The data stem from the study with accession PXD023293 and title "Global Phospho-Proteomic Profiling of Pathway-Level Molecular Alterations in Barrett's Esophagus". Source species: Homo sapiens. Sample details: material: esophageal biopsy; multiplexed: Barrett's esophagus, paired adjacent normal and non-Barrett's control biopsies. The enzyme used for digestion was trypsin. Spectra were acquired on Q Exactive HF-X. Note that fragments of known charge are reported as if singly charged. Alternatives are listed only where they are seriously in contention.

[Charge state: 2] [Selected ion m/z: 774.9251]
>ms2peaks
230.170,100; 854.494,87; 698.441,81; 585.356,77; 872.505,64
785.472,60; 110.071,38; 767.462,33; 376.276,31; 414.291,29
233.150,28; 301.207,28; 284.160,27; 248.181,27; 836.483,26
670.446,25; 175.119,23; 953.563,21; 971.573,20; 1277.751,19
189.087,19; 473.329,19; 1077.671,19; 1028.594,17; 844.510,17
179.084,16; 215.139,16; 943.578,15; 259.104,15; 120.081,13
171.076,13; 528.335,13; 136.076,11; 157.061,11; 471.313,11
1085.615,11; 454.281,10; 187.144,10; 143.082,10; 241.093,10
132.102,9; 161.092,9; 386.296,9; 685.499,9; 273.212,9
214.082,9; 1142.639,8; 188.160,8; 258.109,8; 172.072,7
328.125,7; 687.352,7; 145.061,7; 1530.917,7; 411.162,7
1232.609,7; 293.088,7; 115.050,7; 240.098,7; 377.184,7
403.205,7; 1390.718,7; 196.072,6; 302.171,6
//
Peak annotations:
132.102  y(1)
233.150  y(2)
301.207  b(1)
414.291  b(2)
471.313  b(3)
528.335  b(4)
585.356  b(5)
698.441  b(6)
785.472  b(7)
872.505  b(8)
971.573  b(9)
1028.594  b(10)
1085.615  b(11)
1142.639  b(12)
215.139  y(2)-H2O
302.171  y(3)-H2O
767.462  b(7)-H2O
854.494  b(8)-H2O
953.563  b(9)-H2O
273.212  a(1)
386.296  a(2)
670.446  a(6)
844.510  a(8)
943.578  a(9)
115.050  int GG
145.061  int GS
161.092  int ST-CO
171.076  int ST-H2O
172.072  int GGG
189.087  int ST
259.104  int GGGS
230.170  whole tag
Peptide candidates:
- (+229.16)-AIGGGLSSVGGGSSTI: 99%
Calculated monoisotopic mass: 1547.8358 Da; Precursor mass error: -0.1 ppm; Intensity explained: 67%; Cleavages seen: 14 of 15; Precursor neutral mass: 1547.836 Da; Cleavage: one end was not made by the enzyme; Residues the ladder does not order: none